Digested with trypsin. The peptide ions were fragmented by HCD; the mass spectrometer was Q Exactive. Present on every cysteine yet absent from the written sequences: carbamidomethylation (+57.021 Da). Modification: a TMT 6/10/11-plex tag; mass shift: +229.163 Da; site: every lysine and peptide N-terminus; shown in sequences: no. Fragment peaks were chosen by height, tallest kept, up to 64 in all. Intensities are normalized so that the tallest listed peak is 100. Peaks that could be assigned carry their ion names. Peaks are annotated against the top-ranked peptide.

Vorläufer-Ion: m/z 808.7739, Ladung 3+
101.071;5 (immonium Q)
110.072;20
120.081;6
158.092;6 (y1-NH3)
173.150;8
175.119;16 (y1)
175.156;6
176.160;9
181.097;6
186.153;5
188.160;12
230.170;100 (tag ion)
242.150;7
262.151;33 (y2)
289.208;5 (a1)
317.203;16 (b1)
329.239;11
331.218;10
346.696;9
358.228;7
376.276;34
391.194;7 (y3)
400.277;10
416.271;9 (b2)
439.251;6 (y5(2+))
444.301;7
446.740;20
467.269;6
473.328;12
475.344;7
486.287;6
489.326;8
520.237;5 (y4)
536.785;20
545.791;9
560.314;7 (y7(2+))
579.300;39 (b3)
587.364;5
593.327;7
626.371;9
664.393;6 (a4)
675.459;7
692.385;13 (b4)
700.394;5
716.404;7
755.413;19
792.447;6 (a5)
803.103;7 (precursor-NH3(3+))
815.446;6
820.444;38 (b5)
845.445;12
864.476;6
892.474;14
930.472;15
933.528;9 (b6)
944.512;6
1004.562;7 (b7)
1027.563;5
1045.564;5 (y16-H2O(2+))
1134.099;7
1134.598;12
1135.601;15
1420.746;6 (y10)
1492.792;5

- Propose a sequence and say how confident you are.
  SVM(diox)LQIAATELEKEESR 90%